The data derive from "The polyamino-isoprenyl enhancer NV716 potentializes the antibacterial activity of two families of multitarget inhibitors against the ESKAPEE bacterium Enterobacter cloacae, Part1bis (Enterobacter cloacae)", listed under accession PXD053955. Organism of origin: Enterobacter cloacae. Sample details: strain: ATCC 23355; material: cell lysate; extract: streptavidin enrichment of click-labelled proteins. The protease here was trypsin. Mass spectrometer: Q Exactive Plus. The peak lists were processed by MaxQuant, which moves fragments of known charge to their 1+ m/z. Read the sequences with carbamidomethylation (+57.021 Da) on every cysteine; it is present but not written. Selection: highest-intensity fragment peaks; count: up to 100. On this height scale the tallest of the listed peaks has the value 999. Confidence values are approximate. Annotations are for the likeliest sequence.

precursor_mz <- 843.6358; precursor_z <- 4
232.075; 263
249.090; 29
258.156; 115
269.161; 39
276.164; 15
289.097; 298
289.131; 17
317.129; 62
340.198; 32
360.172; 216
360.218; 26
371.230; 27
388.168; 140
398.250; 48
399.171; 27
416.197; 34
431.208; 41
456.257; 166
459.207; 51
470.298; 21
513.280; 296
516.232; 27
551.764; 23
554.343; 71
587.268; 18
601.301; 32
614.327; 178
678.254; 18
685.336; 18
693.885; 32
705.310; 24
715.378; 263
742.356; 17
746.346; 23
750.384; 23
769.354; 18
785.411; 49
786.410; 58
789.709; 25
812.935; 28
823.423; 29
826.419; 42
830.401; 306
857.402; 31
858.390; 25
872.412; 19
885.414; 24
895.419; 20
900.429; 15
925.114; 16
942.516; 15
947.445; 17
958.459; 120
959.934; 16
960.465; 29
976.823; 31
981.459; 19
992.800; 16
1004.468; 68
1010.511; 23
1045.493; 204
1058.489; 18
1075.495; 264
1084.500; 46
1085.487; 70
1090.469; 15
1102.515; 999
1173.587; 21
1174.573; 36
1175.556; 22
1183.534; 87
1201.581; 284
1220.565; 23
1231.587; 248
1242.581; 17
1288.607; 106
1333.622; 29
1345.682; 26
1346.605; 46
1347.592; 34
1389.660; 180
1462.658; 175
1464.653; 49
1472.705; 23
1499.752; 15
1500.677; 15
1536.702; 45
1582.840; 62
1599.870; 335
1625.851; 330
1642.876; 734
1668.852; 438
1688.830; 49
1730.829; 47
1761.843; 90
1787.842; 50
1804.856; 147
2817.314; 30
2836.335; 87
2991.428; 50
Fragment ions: 276.164 [y2], 232.075 [b2], 289.097 [b3], 388.168 [b4], 459.207 [b5], 516.232 [b6], 785.411 [b8], 1010.511 [b11], 1173.587 [b12], 1333.622 [b13], 1462.658 [b14], 1787.842 [b16], 1183.534 [b22²⁺], 258.156 [y2-H2O], 746.346 [y7-NH3], 1075.495 [y10-H2O], 1231.587 [y12-H2O], 885.414 [b16-H2O²⁺], 1102.515 [b20-H2O²⁺], 1346.605 [b25-H2O²⁺], 360.172 [a4], 431.208 [a5], 317.129 [internal CGV], 398.250 [internal AGIR], 678.254 [internal PGAYCE]
Top candidate: ACGVAGIRPGAYCEPK(succ)M(ox)TSVGSQDTTGPMTR [doubtful, 20%]; alternatively ACGVAGIRPGAYCEPK(succ)MTSVGSQDTTGPM(ox)TR [doubtful, 15%]
Precursor neutral mass: 3370.514 Da